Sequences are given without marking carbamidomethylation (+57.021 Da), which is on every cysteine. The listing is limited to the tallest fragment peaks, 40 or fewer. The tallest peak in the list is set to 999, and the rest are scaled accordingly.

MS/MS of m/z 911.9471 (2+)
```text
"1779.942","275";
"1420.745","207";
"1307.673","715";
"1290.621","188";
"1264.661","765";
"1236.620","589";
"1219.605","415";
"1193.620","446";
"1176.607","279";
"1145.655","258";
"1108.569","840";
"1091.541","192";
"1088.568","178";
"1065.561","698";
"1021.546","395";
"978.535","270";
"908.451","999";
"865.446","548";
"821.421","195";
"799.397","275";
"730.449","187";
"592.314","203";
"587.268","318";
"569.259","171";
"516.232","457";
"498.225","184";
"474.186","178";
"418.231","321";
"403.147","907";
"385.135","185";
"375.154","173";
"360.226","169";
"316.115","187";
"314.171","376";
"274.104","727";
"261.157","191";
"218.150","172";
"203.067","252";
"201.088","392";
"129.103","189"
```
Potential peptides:
1. SDAELAQSISMTK[Carbamyl]AEAK [highly likely, 85%]
Mods: carbamylation on K13 | Formula: C74H127N21O30S | Calculated mass: 1821.8778 Da | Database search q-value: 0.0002 | Order not fixed by the main ion series: S1-D2, M11-K13, A14-E15, A16-K17
Ions assigned: 218.150 y2; 418.231 y4; 821.421 y7; 908.451 y8; 1021.546 y9; 1108.569 y10; 1236.620 y11; 1307.673 y12; 1420.745 y13; 203.067 b2; 274.104 b3; 403.147 b4; 516.232 b5; 587.268 b6; 129.103 y1-H2O; 1091.541 y10-NH3; 1219.605 y11-NH3; 385.135 b4-H2O; 498.225 b5-H2O; 569.259 b6-H2O; 375.154 a4; 201.088 internal AE; 314.171 internal AEL; 316.115 internal DAE

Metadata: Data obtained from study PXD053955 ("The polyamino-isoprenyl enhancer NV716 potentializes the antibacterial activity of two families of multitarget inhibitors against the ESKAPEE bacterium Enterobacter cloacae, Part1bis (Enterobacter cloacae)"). The sample derives from Enterobacter cloacae. The sample: strain: ATCC 23355; material: cell lysate; extract: streptavidin enrichment of click-labelled proteins. Proteolytic enzyme: trypsin. The peptides were measured on Q Exactive Plus. Peaks come from MaxQuant's processed lists, in which most multiply charged fragments are given as 1+.